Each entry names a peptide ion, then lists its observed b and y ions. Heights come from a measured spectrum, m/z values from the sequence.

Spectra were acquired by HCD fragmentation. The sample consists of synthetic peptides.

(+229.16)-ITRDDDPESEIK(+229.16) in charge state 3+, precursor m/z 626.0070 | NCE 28
358.22=2 (b4 2+)
376.28=5 (y1)
415.73=11 (b5 2+)
466.27=1 (y6 2+)
473.25=100 (b6 2+)
489.36=4 (y2)
586.29=2 (b8 2+)
618.40=1 (y3)
694.33=2 (b10 2+)
705.43=3 (y4)
931.53=19 (y6)
1046.56=1 (y7)

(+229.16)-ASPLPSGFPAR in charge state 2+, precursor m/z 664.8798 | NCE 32
175.12=46 (y1)
246.16=2 (y2)
301.21=77 (b1)
343.21=17 (y3)
366.20=5 (y7 2+)
388.24=81 (b2)
422.74=2 (y8 2+)
485.29=3 (b3)
490.28=4 (y4)
514.78=3 (y10 2+)
547.30=7 (y5)
598.38=70 (b4)
634.33=4 (y6)
731.38=51 (y7)
782.46=9 (b6)
839.48=29 (b7)
844.47=6 (y8)
941.52=100 (y9)
986.55=66 (b8)
1028.55=69 (y10)
1154.64=22 (b10)

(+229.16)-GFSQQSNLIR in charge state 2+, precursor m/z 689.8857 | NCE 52
175.12=100 (y1)
287.19=50 (b1)
288.20=12 (y2)
401.29=5 (y3)
434.26=49 (b2)
515.33=4 (y4)
521.29=53 (b3)
602.36=3 (y5)
649.35=38 (b4)
730.42=2 (y6)
777.41=10 (b5)
864.44=5 (b6)
978.48=3 (b7)

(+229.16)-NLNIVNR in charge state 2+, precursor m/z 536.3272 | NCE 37
175.12=92 (y1)
289.16=11 (y2)
344.21=40 (b1)
388.23=9 (y3)
457.30=24 (b2)
501.31=9 (y4)
571.34=100 (b3)
615.36=16 (y5)
684.42=75 (b4)
728.44=18 (y6)
783.49=29 (b5)
897.54=18 (b6)

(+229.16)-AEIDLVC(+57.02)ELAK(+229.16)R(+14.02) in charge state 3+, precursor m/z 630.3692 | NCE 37
189.13=51 (y1)
273.70=3 (y2 2+)
301.21=35 (b1)
309.22=3 (y3 2+)
365.76=40 (y4 2+)
430.25=27 (b2)
510.30=8 (y6 2+)
543.33=7 (b3)
546.39=2 (y2)
559.83=6 (y7 2+)
616.37=60 (y8 2+)
658.36=100 (b4)
673.89=9 (y9 2+)
771.45=58 (b5)
794.95=13 (y11 2+)
850.99=14 (b11 2+)
870.51=27 (b6)
1019.59=16 (y6)
1118.66=6 (y7)
1159.59=8 (b8)
1272.67=3 (b9)
1346.77=6 (y9)

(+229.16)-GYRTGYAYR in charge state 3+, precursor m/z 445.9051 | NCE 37
175.12=100 (y1)
205.11=1 (y3 2+)
286.64=3 (y4 2+)
287.19=34 (b1)
303.68=24 (b3 2+)
338.18=26 (y2)
354.21=3 (b4 2+)
382.72=16 (b5 2+)
409.22=66 (y3)
443.73=4 (y7 2+)
450.26=92 (b2)
464.25=36 (b6 2+)
499.77=34 (b7 2+)
525.26=5 (y8 2+)
572.28=30 (y4)
581.30=17 (b8 2+)
629.30=52 (y5)
730.35=35 (y6)
764.43=1 (b5)
927.49=4 (b6)
998.53=3 (b7)

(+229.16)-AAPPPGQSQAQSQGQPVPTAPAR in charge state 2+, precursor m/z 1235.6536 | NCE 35
175.12=6 (y1)
301.21=50 (b1)
343.21=14 (y3)
372.24=97 (b2)
414.25=8 (y4)
469.30=24 (b3)
515.29=2 (y5)
566.35=2 (b4)
612.35=45 (y6)
711.41=2 (y7)
808.47=29 (y8)
848.48=5 (b7)
936.53=5 (y9)
952.98=8 (y19 2+)
993.55=13 (y10)
1001.51=85 (y20 2+)
1050.04=100 (y21 2+)
1063.57=3 (b9)
1085.55=4 (y22 2+)
1121.61=4 (y11)
1134.61=2 (b10)
1208.64=11 (y12)
1262.67=4 (b11)
1336.70=8 (y13)
1407.73=11 (y14)
1477.76=2 (b13)
1535.79=7 (y15)
1622.82=11 (y16)
1662.84=6 (b15)
1750.88=2 (y17)
1807.90=4 (y18)
1858.96=4 (b17)
1904.96=18 (y19)

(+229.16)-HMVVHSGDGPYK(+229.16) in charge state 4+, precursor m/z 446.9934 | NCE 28
318.70=8 (y3 2+)
364.85=4 (b8 3+)
367.23=4 (b1)
376.28=66 (y1)
383.86=14 (b9 3+)
416.21=4 (b10 3+)
417.24=8 (b5 2+)
460.75=4 (b6 2+)
489.26=2 (b7 2+)
498.27=5 (b2)
539.34=41 (y2)
546.78=12 (b8 2+)
575.29=100 (b9 2+)
597.34=4 (b3)
623.81=1 (b10 2+)
636.39=2 (y3)
696.41=7 (b4)

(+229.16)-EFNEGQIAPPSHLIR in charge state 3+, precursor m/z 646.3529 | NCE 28
175.12=3 (y1)
288.20=1 (y2)
313.19=1 (y5 2+)
359.21=3 (b1)
361.72=8 (y6 2+)
410.25=100 (y7 2+)
445.76=12 (y8 2+)
502.31=1 (y9 2+)
506.28=4 (b2)
538.35=1 (y4)
620.32=12 (b3)
625.38=2 (y5)
722.43=17 (y6)
749.37=16 (b4)
806.39=11 (b5)
819.48=90 (y7)
890.52=24 (y8)
934.45=51 (b6)
1003.60=7 (y9)
1047.53=7 (b7)
1118.57=11 (b8)

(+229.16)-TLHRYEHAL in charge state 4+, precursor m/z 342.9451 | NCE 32
132.10=25 (y1)
203.14=7 (y2)
246.49=1 (b4 3+)
291.18=3 (b3 2+)
300.85=1 (b5 3+)
309.16=1 (y7 3+)
331.22=47 (b1)
343.86=9 (b6 3+)
369.23=26 (b4 2+)
389.55=12 (b7 3+)
394.71=2 (y6 2+)
444.30=18 (b2)
450.77=11 (b5 2+)
463.24=6 (y7 2+)
515.29=100 (b6 2+)
581.36=5 (b3)
583.82=14 (b7 2+)
1029.57=2 (b6)

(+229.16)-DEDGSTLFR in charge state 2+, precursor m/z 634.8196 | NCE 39
175.12=100 (y1)
322.19=11 (y2)
345.20=33 (b1)
435.27=7 (y3)
474.24=18 (b2)
536.32=4 (y4)
589.27=58 (b3)
623.35=3 (y5)
646.29=18 (b4)
680.37=85 (y6)
733.32=25 (b5)
795.40=12 (y7)
834.37=46 (b6)
924.44=24 (y8)
947.45=22 (b7)
1094.52=12 (b8)

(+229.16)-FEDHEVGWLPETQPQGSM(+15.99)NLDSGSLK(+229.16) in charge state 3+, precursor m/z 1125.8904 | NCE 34
376.28=58 (y1)
377.24=6 (b1)
379.69=30 (b4 2+)
444.21=74 (b5 2+)
489.36=22 (y2)
493.74=34 (b6 2+)
506.28=15 (b2)
522.25=100 (b7 2+)
576.39=19 (y3)
615.29=32 (b8 2+)
621.31=96 (b3)
633.41=36 (y4)
648.84=3 (y10 2+)
671.84=31 (b9 2+)
720.45=89 (y5)
741.38=2 (y12 2+)
758.37=49 (b4)
784.88=2 (b11 2+)
789.90=32 (y13 2+)
835.47=73 (y6)
887.41=90 (b5)
899.44=1 (b13 2+)
948.56=29 (y7)
986.48=59 (b6)
1017.50=4 (y17 2+)
1043.50=68 (b7)
1062.60=31 (y8)
1209.63=5 (y9)
1229.58=73 (b8)
1296.67=7 (y10)
1342.66=81 (b9)
1353.69=16 (y11)
1481.75=3 (y12)
1568.76=6 (b11)
1578.80=23 (y13)
1669.81=2 (b12)
1797.86=7 (b13)

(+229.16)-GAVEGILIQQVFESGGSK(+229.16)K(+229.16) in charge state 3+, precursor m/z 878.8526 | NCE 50
120.08=7 (immonium F)
287.19=14 (b1)
358.23=37 (b2)
376.28=7 (y1)
457.30=27 (b3)
586.34=35 (b4)
643.36=100 (b5)
733.53=2 (y2)
756.45=53 (b6)
877.59=1 (y4)
934.61=2 (y5)
982.61=3 (b8)
1021.64=2 (y6)
1110.67=1 (b9)

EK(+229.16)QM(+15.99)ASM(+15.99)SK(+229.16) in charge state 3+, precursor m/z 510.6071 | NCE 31
305.68=13 (y3 2+)
308.19=29 (b3 2+)
349.19=13 (y4 2+)
376.28=31 (y1)
381.70=15 (b4 2+)
384.71=6 (y5 2+)
417.22=12 (b5 2+)
458.23=7 (y6 2+)
460.74=8 (b6 2+)
463.31=100 (y2)
487.31=35 (b2)
522.26=3 (y7 2+)
610.34=51 (y3)
615.37=36 (b3)
697.38=56 (y4)
762.40=13 (b4)
768.41=28 (y5)
833.44=12 (b5)